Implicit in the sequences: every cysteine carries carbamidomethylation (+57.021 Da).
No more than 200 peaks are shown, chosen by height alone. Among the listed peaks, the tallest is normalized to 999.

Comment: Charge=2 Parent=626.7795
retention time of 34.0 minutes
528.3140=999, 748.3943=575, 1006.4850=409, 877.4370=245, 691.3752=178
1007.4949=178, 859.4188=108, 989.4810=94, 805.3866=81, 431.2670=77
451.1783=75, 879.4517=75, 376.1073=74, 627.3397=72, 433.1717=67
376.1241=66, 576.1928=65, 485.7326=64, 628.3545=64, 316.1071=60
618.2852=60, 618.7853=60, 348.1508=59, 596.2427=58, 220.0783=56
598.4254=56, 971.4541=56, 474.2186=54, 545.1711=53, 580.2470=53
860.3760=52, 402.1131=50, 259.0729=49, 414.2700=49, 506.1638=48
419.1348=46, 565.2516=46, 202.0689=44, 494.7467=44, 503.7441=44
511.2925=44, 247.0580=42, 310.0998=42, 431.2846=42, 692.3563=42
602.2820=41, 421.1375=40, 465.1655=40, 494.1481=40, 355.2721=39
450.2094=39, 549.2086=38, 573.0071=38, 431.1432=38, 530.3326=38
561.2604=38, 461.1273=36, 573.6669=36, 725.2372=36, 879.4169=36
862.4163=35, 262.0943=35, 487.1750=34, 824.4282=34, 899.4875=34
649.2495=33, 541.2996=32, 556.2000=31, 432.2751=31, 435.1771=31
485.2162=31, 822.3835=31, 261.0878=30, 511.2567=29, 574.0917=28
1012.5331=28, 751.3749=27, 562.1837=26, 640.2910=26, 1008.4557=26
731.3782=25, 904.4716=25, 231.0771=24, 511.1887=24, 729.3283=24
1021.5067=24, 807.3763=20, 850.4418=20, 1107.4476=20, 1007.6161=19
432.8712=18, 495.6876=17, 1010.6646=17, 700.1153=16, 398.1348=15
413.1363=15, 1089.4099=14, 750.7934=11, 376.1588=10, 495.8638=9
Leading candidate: DMEEGYPGNLK (confidence 0.99)
Mods: none | Molecular formula: C53H81N13O20S | Precursor mass error: +0.2 ppm | Explained intensity: 48% | Neutral mass: 1251.544 Da
Assigned peaks:
y_4: 431.27
y_5: 528.31
y_6: 691.38
y_7: 748.39
y_8: 877.44
y_9: 1006.49
y_9^2: 503.74
b_3: 376.12
b_5: 562.18
b_6: 725.24
y_5-NH3: 511.29
y_7-NH3: 731.38
y_8-H2O: 859.42
y_9-H2O^2: 494.75
b_10-NH3: 1089.41
ME internal: 261.09
y_9 iso1: 1007.49

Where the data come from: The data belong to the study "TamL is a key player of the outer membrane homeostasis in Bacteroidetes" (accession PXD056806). organism=Flavobacterium johnsoniae. Sample conditions: medium: CYE medium. Proteins were cut into peptides with trypsin. Spectrometer: timsTOF Pro.